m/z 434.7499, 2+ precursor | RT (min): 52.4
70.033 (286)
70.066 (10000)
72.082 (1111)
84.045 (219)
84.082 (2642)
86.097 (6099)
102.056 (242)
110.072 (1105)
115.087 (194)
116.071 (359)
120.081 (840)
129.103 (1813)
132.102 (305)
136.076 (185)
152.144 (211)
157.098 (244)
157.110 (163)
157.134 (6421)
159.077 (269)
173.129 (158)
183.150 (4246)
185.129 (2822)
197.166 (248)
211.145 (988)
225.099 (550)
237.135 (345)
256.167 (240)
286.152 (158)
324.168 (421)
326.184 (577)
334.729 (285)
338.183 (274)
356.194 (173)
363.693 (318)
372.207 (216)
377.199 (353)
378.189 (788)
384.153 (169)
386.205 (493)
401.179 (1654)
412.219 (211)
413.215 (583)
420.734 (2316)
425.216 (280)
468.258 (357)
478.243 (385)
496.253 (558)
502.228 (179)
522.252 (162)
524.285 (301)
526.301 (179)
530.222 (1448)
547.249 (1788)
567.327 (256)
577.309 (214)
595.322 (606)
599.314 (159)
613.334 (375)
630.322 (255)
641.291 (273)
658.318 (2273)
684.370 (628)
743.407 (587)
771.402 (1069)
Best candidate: ALASISHVA (99%)
Modifications: none
Chemical formula: C38H65N11O12
Theoretical neutral mass: 867.4814 Da
Explained intensity: 34%
Cleavages seen: 5 of 8
Species: Homo sapiens
Measured neutral mass: 867.485 Da
Order not shown by the fragments: A1-L2, H7-A9
Ion assignments: 326.184 -> y_3 +HVA; 413.215 -> y_4 +S; 526.301 -> y_5 +I; 613.334 -> y_6 +S; 684.370 -> y_7 +A; 185.129 -> b_2 +AL; 256.167 -> b_3 +A; 595.322 -> y_6-H2O; 157.134 -> a_2; 324.168 -> internal SHV; 338.183 -> internal ISH; 425.216 -> internal SISH; 72.082 -> Imm-V; 86.097 -> Imm-L/I; 110.072 -> Imm-H

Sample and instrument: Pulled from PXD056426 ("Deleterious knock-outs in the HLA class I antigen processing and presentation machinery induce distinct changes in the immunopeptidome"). The sample was taken from Homo sapiens. No protease step here; the peptides were measured undigested. Data were collected with HCD fragmentation on Q Exactive HF.